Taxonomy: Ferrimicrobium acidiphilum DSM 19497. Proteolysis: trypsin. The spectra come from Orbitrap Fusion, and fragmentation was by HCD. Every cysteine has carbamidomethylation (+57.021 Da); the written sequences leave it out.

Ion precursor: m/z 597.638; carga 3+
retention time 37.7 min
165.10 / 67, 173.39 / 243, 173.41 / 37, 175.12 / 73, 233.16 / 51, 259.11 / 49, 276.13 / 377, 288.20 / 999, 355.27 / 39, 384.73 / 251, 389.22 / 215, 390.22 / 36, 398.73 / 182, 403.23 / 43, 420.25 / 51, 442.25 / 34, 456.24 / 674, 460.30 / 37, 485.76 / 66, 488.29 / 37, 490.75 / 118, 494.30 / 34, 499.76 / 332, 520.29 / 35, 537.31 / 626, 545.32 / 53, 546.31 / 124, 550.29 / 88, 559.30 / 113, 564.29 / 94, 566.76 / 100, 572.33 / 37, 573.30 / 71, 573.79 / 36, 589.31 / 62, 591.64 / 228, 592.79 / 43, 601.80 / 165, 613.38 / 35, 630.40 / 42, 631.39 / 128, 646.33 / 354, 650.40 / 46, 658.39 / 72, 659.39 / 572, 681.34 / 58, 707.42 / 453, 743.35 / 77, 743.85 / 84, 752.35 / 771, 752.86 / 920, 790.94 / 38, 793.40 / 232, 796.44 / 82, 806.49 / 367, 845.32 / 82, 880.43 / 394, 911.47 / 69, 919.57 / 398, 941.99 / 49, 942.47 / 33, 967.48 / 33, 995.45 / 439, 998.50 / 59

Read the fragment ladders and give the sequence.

Precursor m/z = 597.638, charge = 3+, neutral mass = 1789.892 Da.

The y-ion series, read from the C-terminus, with a start of 19.018 (water plus a proton):
y1 175.12: +156.10 = R
y2 288.20: +113.08 = L/I
y3 403.23: +115.03 = D
y4 589.31: +186.08 = W
y5 646.33: +57.02 = G
y6 793.40: +147.07 = F
y7 880.43: +87.03 = S
y8 995.45: +115.02 = D
Difference between MH+ and the last y ion: 795.45 = a stretch of undetermined residues

b series (read from the N-terminus; start 1.007, a proton):
b? 546.31: +545.30 = a stretch of undetermined residues
b? 659.39: +113.08 = L/I
b? 796.44: +137.05 = H
b? 911.47: +115.03 = D
b? 998.50: +87.03 = S

The steps fix <545.30>LHDSFGWDLR, where a mass stands for residues that they leave open. Mass does not tell L from I, so L stands for either.

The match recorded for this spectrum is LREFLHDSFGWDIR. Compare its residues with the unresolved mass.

The gap of 545.30 is LREF, calculated 545.296.
Peptide mass: 1789.890 Da (calculated).

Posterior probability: 0.99
Fragment assignments:
y1	175.12
y2	288.20
b6-NH3++	390.22
b6++	398.73
y3	403.23
b7++	456.24
b8-H2O++	490.75
b8++	499.76
b4	546.31
b9-H2O++	564.29
y9++	566.76
b9++	573.30
y4	589.31
parent-H2O+++	591.64
b10-H2O++	592.79
b10++	601.80
a5	631.39
y5	646.33
b5	659.39
b12-H2O++	743.35
b12-NH3++	743.85
b12++	752.35
b12++ M+1	752.86
y6	793.40
b6	796.44
y7	880.43
b7	911.47
y8	995.45
b8	998.50
Looks chimeric with: FQLVGIPPAPR [z=2] - b2 276.13, b3 389.22, b4 488.29, y5 537.31, y6 650.40, b6 658.39, y7 707.42, y8 806.49, y9 919.57